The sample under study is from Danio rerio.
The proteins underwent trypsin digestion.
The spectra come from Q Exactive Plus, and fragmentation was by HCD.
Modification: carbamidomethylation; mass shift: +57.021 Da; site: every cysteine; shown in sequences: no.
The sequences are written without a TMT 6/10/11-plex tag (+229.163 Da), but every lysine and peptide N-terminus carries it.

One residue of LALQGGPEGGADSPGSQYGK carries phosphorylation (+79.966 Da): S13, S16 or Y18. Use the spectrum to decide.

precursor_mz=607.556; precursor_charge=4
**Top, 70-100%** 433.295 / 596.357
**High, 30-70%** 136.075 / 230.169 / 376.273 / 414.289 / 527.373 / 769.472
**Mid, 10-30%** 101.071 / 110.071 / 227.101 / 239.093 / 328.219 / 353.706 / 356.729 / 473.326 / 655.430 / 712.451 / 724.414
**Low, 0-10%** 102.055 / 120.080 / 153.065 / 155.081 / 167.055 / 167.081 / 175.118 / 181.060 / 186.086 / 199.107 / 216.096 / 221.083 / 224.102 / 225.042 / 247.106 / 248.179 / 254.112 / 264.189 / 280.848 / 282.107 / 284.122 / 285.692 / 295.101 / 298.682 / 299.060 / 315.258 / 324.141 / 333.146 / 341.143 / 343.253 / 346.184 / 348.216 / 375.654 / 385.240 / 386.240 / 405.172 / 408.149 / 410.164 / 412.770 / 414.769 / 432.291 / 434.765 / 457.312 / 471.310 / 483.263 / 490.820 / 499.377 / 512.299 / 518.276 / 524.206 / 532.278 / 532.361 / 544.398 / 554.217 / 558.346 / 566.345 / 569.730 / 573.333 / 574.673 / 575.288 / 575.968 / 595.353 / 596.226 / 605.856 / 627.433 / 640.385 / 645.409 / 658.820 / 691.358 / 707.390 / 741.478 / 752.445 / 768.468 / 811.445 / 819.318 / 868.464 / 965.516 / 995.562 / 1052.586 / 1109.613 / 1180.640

The location is S13: LALQGGPEGGADS(+79.97)PGSQYGK. Evidence: y7^2+ at 483.263, y5 at 811.445 and y6 at 868.464. Fits S13. Does not fit S16. ion(s): y3 at 596.357, y4 at 724.414 and y6 at 868.464 | fits: S13 | does not fit: Y18.

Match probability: 99%
Explained peaks:
y2	433.295
y3	596.357
b6	769.472
b3	527.373
b2	414.289
y1	376.273
imm(Y)	136.075
tag ion	230.169
b4	655.430
b5	712.451
internal PE	227.101
imm(Q)	101.071
y4	724.414
internal GPE	284.122
y4-NH3	707.390
internal PE-CO	199.107
b1	343.253
internal GGPE	341.143
a6	741.478
y6	868.464
y5	811.445
internal SQ	216.096
internal GP	155.081
y7^2+	483.263
y7	965.516
b6-NH3	752.445
b8	995.562
y9-H3PO4^2+	575.288
a1	315.258
b11	1180.640
imm(E)	102.055
a3	499.377
y3^2+	298.682
internal QG	186.086
b9	1052.586
b10	1109.613
a4	627.433